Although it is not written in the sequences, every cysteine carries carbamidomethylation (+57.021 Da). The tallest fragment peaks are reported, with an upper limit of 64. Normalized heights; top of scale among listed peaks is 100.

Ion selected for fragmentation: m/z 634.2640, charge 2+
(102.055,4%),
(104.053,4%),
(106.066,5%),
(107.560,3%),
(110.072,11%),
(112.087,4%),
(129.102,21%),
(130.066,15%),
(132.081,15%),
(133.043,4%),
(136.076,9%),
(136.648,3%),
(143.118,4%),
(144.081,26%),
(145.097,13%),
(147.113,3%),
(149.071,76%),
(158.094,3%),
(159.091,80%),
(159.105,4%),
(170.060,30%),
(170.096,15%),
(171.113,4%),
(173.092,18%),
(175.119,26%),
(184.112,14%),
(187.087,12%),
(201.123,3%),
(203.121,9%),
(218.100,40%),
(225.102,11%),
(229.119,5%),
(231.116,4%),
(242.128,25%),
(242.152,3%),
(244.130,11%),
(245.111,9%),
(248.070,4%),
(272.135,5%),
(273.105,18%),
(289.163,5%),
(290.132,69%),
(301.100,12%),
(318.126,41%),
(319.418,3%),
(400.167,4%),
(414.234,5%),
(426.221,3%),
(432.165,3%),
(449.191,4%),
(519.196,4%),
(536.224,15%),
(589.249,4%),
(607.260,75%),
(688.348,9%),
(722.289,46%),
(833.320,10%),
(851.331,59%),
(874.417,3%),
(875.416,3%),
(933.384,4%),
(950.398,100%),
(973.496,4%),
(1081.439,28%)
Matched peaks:
y1+ +R 175.119
y2+ +N 289.163
y3+ +C 449.191
y4+ +S 536.224
y5+ +A 607.260
y6+ +D 722.289
y7+ +E 851.331
y8+ +V 950.398
y9+ +M 1081.439
b2+ +WM 318.126
y1-NH3+ 158.094
y2-NH3+ 272.135
y3-NH3+ 432.165
y4-NH3+ 519.196
y5-H2O+ 589.249
y7-H2O+ 833.320
a2+ 290.132
VE-CO internal 201.123
MV-CO internal 203.121
VE internal 229.119
MV internal 231.116
SC internal 248.070
immonium E 102.055
immonium M 104.053
immonium R-NH3 112.087
immonium C(cam) 133.043
immonium W 159.091
Top hit: WMVEDASCNR, 0.99
PTMs: only the fixed ones; Molecular formula: C51H78N16O18S2; Theoretical neutral mass: 1266.5121 Da; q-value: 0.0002; Measured neutral mass: 1266.513 Da
Another precursor seems to contribute: TAAVAVKEGVVADYVHNR/3 at m/z 633.67, with b2+ 173.092, b3+ 244.130, b5+ 414.234, y3+ 426.221, y5+ 688.348, y7+ 874.417

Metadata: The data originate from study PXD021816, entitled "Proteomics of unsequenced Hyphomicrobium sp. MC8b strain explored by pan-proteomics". The sample derives from Hyphomicrobium sp. MC8b. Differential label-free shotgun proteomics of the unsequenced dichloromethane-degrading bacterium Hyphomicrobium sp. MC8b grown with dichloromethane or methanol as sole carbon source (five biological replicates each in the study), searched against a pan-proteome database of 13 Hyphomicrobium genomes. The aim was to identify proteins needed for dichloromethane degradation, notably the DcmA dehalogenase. Recorded for this sample: strain: MC8b; material: cells; medium: mineral minimal medium; time: exponential phase; genome: PRJEB40967. Peptides were generated by digestion with trypsin. Mass spectrometer used: Q Exactive HF.